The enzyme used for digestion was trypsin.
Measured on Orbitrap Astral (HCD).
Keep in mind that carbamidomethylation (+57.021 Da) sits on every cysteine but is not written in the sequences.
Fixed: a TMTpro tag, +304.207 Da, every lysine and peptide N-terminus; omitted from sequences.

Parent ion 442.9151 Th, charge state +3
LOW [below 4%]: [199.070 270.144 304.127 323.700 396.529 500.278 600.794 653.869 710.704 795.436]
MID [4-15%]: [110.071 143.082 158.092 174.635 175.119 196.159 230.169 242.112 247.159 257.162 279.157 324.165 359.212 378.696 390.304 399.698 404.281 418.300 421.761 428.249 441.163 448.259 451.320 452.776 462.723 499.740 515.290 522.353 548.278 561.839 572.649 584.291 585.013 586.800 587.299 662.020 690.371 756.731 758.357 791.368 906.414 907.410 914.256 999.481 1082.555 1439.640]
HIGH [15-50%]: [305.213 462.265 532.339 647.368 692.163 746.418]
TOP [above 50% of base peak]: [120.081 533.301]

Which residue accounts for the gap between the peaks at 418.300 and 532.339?
The gap is 114.039, which matches asparagine (N), residue mass 114.043.

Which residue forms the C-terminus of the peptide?
Arginine, symbol R.

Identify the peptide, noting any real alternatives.
1. LNDFASTVR, secure, 98%

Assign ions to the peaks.
120.081 [F immonium] | 158.092 [y1-NH3] | 175.119 [y1] | 257.162 [y2-NH3] | 305.213 [cleaved tag] | 390.304 [a1] | 418.300 [b1] | 462.265 [y4] | 515.290 [y5-H2O] | 532.339 [b2] | 533.301 [y5] | 647.368 [b3]

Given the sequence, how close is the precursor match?
Theoretical m/z 442.9161; mass error -2.2 ppm.

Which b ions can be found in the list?
b1, b2 and b3.

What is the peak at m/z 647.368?
The signal at m/z 647.368 corresponds to b3, namely the first 3 residues (LND), charge 1+.